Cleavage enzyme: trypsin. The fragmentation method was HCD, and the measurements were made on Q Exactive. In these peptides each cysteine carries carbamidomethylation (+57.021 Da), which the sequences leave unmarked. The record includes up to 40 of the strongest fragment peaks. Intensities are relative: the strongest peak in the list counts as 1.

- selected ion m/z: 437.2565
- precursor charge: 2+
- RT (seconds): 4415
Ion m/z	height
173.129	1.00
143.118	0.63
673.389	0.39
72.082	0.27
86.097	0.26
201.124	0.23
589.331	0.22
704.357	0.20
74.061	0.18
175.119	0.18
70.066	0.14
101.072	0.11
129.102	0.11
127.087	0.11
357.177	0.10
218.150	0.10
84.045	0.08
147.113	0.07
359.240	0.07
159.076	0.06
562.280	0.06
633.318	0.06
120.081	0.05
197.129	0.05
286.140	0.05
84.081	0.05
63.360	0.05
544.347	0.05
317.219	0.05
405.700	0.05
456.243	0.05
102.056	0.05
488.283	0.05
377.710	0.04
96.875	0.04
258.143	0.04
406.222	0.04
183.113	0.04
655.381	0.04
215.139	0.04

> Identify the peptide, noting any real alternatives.
TVENLVAK (99%)

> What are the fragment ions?
173.129 = a2, 673.389 = y6, 72.082 = V immonium, 86.097 = L/I immonium, 201.124 = b2, 74.061 = a1, 129.102 = y1-H2O, 357.177 = int(ENL), 218.150 = y2, 84.045 = E-H2O immonium, 147.113 = y1, 84.081 = K-NH3 immonium, 544.347 = y5, 317.219 = y3, 456.243 = int(VENL), 102.056 = E immonium, 183.113 = b2-H2O, 655.381 = y6-H2O